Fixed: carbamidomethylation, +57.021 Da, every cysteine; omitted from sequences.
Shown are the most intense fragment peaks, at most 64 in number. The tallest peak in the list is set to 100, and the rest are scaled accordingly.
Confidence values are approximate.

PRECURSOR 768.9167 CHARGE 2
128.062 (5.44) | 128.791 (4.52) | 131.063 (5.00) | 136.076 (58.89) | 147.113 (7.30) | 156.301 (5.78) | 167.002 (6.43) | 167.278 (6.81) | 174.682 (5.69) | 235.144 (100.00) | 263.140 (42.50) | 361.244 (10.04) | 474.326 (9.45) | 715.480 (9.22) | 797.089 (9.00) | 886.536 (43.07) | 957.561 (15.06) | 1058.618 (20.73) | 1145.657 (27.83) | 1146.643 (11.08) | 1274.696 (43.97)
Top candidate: YVESTAGNLQLTLK
Match probability: 99%
Mods: none
Elemental formula: C68H113N17O23
Calculated monoisotopic mass: 1535.8195 Da
Precursor error: -0.4 ppm
Bonds covered: 9 of 13
Protein match: LOW QUALITY PROTEIN: laminin subunit alpha (LOC113499980, A0A7E5W722)
Residues: 2957-2970
Measured neutral mass: 1535.819 Da
Peak annotations: 147.113 y1 | 361.244 y3 | 474.326 y4 | 715.480 y6 | 886.536 y8 | 957.561 y9 | 1058.618 y10 | 1145.657 y11 | 1274.696 y12 | 263.140 b2 | 235.144 a2 | 136.076 immonium Y

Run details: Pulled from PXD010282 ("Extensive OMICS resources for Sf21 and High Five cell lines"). Organisms in this study: Spodoptera frugiperda and Trichoplusia ni. The sample: strain: High Five; material: cells; extract: tryptic peptides, high pH reversed-phase prefractionated; method: MaxQuant Andromeda peak list, HCD FTMS. Protease: trypsin. These are deconvoluted peaks, so an ion of higher charge, the precursor included, can appear at its 1+ m/z.